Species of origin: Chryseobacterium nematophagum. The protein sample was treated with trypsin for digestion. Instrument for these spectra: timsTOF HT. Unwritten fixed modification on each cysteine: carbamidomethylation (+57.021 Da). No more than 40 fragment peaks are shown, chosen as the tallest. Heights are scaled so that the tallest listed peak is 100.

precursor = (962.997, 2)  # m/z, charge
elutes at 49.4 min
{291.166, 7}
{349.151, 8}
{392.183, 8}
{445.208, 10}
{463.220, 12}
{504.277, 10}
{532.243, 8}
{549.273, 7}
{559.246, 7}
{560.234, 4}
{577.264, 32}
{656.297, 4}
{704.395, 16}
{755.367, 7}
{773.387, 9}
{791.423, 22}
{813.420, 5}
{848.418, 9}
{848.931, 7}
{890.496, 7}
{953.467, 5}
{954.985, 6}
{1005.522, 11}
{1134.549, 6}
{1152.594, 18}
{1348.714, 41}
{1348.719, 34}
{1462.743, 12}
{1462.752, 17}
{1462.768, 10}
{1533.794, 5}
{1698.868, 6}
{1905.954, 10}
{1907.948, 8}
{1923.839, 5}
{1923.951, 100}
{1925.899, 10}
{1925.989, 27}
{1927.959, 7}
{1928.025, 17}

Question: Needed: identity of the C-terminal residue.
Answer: Lysine, K.

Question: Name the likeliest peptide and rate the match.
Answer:
1. EVYANPVFDVSSINVSGK: 99%

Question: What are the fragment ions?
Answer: {"291.166": "y3", "349.151": "internal-YAN", "392.183": "b3", "445.208": "b4-H2O", "463.220": "b4", "504.277": "y5", "559.246": "b5-H2O", "560.234": "b5-NH3", "577.264": "b5", "656.297": "b6-H2O", "704.395": "y7", "755.367": "b7-H2O", "773.387": "b7", "791.423": "y8", "848.931": "y16²⁺", "890.496": "y9", "1005.522": "y10", "1134.549": "b10", "1152.594": "y11", "1348.714": "y13", "1462.752": "y14", "1533.794": "y15"}

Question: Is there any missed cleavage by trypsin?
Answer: No site was missed.

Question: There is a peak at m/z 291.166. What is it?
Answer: At m/z 291.166 the ion is y3, which denotes the last 3 residues (SGK), charge 1+.

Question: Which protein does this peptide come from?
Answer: S9 family peptidase (D1632_12775, A0A3M7L6X9), residues 296 to 313.

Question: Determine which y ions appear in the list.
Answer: y3, y5, y7, y8, y9, y10, y11, y13, y14, y15 and y16.